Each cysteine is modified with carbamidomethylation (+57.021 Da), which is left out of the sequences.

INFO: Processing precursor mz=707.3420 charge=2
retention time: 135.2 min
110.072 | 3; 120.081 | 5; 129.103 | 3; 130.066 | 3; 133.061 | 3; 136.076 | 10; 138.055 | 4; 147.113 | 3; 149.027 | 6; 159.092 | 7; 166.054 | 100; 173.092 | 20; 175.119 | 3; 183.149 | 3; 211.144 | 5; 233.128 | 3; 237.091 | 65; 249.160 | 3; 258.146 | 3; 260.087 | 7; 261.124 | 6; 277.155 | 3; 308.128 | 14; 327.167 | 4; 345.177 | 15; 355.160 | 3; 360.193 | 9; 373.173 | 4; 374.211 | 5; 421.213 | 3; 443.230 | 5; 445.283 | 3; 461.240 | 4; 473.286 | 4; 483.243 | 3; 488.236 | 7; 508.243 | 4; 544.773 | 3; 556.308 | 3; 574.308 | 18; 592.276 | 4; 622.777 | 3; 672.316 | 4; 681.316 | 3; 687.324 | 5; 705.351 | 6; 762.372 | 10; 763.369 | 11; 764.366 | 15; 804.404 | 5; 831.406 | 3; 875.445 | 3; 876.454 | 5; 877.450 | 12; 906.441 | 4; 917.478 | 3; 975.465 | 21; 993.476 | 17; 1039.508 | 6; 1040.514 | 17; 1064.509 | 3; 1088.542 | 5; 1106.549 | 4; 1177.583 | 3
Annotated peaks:
y1 +M(ox) 166.054
y2 +A 237.091
y3 +A 308.128
y4 +L 421.213
y5 +S 508.243
b2 +LP 211.144
b3 +Y 374.211
b9 906.441
b10 +S 993.476
b11 +L 1106.549
b12 +A 1177.583
y2-CH4SO 173.092
b5-H2O 556.308
b8-H2O 831.406
b10-H2O 975.465
b11-H2O 1088.542
a2 183.149
PY-CO internal 233.128
GSL internal 258.146
PY internal 261.124
SGSL internal 345.177
PYV internal 360.193
PYVT internal 461.240
PYVTM internal 592.276
immonium Y 136.076
Proposed sequence: LPYVTMGSGSLAAM(ox)
Probability: 99%
Modified residues: oxidation on M14 | Theoretical neutral mass: 1412.6680 Da | Precursor error: +1.0 ppm | Matched intensity: 61% | Backbone bonds with an ion: 7 of 13 | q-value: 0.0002 | Termini: one end was not made by the enzyme | Residues whose order the peaks leave open: L1-P2, V4-G9

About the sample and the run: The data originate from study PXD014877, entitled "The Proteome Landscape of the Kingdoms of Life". Conditions of this sample: organism: Gallus gallus; fraction: high-pH fraction 7. Peptides were produced with trypsin as the protease. Mass spectrometer Q Exactive, fragmentation HCD.